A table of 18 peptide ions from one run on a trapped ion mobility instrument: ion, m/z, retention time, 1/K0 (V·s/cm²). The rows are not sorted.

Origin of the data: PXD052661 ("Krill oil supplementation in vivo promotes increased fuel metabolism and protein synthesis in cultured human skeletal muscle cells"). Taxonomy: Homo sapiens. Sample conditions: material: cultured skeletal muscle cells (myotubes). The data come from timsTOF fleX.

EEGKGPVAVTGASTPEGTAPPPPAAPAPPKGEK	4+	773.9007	20.0	0.935
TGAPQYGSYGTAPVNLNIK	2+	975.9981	30.0	1.040
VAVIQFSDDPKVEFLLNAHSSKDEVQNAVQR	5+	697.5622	36.6	0.870
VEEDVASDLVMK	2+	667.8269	26.3	0.873
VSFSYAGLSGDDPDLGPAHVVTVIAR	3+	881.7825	44.2	0.910
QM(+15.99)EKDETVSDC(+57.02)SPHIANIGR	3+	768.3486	15.7	0.896
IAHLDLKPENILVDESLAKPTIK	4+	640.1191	35.2	0.866
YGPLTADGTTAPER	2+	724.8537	18.0	0.907
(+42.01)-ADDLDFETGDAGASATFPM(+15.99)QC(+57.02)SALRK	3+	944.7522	36.1	0.959
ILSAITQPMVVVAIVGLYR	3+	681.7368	60.5	0.886
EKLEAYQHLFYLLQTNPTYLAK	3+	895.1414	46.9	0.921
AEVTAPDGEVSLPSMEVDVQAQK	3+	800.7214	36.1	0.894
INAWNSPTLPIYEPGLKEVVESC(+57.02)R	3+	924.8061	42.9	0.904
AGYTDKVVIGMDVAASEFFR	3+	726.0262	48.9	0.923
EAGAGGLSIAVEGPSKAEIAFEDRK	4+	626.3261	30.3	0.862
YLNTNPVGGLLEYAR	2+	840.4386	41.4	0.971
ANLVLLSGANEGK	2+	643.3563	25.9	0.861
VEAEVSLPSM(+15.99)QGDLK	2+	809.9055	27.1	0.967